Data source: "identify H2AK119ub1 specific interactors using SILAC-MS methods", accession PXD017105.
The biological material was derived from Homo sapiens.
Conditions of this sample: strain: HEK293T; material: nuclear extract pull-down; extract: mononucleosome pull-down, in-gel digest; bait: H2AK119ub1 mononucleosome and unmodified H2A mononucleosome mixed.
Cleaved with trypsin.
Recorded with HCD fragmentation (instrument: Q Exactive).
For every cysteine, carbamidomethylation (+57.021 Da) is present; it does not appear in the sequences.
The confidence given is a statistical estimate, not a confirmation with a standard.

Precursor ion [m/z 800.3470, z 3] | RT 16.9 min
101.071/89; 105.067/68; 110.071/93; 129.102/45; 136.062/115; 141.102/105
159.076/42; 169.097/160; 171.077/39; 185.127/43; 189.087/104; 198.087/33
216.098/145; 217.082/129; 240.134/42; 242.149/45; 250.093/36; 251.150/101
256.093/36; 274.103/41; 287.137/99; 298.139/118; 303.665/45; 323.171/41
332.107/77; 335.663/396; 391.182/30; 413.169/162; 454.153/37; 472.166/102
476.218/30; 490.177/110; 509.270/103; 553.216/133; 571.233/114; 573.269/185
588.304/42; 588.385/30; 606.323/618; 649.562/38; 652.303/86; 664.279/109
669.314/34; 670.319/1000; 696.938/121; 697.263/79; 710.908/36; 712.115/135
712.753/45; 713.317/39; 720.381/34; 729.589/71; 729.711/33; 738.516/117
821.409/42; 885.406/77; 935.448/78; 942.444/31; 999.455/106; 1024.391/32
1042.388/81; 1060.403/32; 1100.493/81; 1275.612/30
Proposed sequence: SEDGTPAEDGTPAATGGSQPPSM[+15.9949]GR[+10.0083]
Confidence: 0.98
Chemical formula: C88[13C]6H149N25[15N]4O42S; Calculated monoisotopic mass: 2398.0218 Da; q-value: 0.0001; Protein's organism: Homo sapiens; Residues the ladder does not order: S1-E2, G4-T5, P6-T11, P12-A14, S18-Q19, S22-M23
Explained peaks: Q immonium (101.071), internal-PA-CO (141.102), internal-GT (159.076), internal-PA (169.097), y1 (185.127), a2 (189.087), internal-SQ-H2O (198.087), internal-SQ (216.098), b2 (217.082), internal-PAA (240.134), y2 (242.149), internal-DGT-H2O (256.093), internal-DGT (274.103), y5++ (287.137), internal-PAE (298.139), y6-CH4SO++ (303.665), internal-QPP (323.171), b3 (332.107), y6++ (335.663), y7-NH3++ (391.182), internal-PAED (413.169), b5-H2O (472.166), y4 (476.218), b5 (490.177), y5-CH4SO (509.270), internal-PAEDGT (571.233), y5 (573.269), y6-CH4SO (606.323), y6-H2O (652.303), y6 (670.319), y8-CH4SO (821.409), y8 (885.406), y10 (999.455), b11-H2O (1042.388), b11 (1060.403), y11 (1100.493)